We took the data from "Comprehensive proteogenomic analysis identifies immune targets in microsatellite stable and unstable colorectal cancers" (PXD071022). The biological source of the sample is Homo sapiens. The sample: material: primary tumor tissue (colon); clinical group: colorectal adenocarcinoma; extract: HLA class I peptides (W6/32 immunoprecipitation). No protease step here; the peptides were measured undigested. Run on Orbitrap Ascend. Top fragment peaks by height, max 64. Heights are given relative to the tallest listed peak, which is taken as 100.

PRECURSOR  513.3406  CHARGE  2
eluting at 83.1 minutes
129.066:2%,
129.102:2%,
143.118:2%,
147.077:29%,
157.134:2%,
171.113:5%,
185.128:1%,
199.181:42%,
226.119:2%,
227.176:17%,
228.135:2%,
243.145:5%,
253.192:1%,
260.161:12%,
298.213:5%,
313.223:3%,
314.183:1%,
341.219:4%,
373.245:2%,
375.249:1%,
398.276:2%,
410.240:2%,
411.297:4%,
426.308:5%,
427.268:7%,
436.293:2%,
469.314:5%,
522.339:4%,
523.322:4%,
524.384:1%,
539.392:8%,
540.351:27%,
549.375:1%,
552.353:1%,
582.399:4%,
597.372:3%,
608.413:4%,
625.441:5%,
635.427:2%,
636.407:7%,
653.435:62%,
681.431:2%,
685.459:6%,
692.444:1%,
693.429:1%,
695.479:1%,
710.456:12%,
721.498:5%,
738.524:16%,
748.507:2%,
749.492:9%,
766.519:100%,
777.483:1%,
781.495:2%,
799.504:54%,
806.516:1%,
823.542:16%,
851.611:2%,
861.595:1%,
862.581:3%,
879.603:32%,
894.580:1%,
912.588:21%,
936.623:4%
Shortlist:
  ILNKALLLGA, probability 99%
Matched intensity: 87%; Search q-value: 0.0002; Taxon: Homo sapiens; Precursor neutral mass: 1024.667 Da
Peaks accounted for:
- 766.519: b(7)
- 653.435: b(6)
- 799.504: y(8)
- 199.181: a(2)
- 879.603: b(8)
- 147.077: y(2)
- 540.351: b(5)
- 912.588: y(9)
- 227.176: b(2)
- 738.524: a(7)
- 260.161: y(3)
- 749.492: b(7)-NH3
- 636.407: b(6)-NH3
- 427.268: int LNKA
- 685.459: y(7)
- 469.314: b(4)
- 298.213: int ALL
- 625.441: a(6)
- 243.145: int NK
- 171.113: int LG
- 426.308: int KALL
- 936.623: b(9)
- 523.322: b(5)-NH3
- 411.297: int ALLL
- 522.339: b(5)-H2O
- 341.219: b(3)
- 862.581: b(8)-NH3
- 313.223: a(3)
- 851.611: a(8)
- 129.066: y(2)-H2O
- 373.245: y(4)
- 635.427: b(6)-H2O
- 748.507: b(7)-H2O
- 157.134: int AL-CO
- 143.118: int LG-CO
- 228.135: int LN
- 314.183: int NKA
- 185.128: int AL
- 861.595: b(8)-H2O
- 375.249: b(7)-NH3(2+)